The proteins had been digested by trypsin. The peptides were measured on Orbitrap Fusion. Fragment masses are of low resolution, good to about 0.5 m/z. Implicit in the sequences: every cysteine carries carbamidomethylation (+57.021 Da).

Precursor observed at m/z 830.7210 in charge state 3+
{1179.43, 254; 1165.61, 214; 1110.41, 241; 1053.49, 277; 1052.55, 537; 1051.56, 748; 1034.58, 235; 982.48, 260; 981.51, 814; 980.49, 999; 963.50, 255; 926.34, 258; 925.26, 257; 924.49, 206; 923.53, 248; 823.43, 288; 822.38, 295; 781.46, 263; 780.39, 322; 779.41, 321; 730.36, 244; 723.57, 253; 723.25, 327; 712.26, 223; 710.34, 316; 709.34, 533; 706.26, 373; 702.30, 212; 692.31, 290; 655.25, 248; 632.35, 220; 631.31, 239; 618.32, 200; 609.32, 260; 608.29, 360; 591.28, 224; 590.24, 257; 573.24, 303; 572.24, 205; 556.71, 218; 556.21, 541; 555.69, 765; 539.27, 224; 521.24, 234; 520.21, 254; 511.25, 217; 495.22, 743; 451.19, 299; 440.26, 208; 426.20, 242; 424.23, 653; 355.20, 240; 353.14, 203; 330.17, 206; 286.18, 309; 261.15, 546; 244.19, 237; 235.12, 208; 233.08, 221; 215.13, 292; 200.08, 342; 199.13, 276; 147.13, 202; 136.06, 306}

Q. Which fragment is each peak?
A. {"136.06": "Imm-Y", "147.13": "y1", "215.13": "b2-H2O", "233.08": "b2", "261.15": "y2", "355.20": "y6++", "424.23": "y3", "451.19": "b4", "495.22": "y4", "520.21": "b5-H2O or b10++", "590.24": "b12-H2O++ or y5-H2O", "608.29": "y5", "692.31": "y6-NH3", "706.26": "b7-NH3", "709.34": "y6", "710.34": "y6 isotope", "723.25": "b7", "822.38": "y7", "923.53": "y8", "925.26": "b9", "963.50": "y9-NH3", "980.49": "y9", "1051.56": "y10", "1052.55": "y10 isotope", "1110.41": "b11", "1179.43": "b12-H2O"}

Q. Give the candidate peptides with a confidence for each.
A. MTAM[+15.9949]SNASDNASELAGTLTLAYNK 98%

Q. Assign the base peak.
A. The ion y9 gives the peak at m/z 980.49; it corresponds to the last 9 residues (GTLTLAYNK), charge 1+.

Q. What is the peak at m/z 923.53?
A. m/z 923.53 corresponds to y8, i.e. the last 8 residues (TLTLAYNK), charge 1+.

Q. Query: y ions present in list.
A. y1, y2, y3, y4, y5, y6, y7, y8, y9 and y10.

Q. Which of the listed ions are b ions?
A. b2, b4, b7, b9 and b11.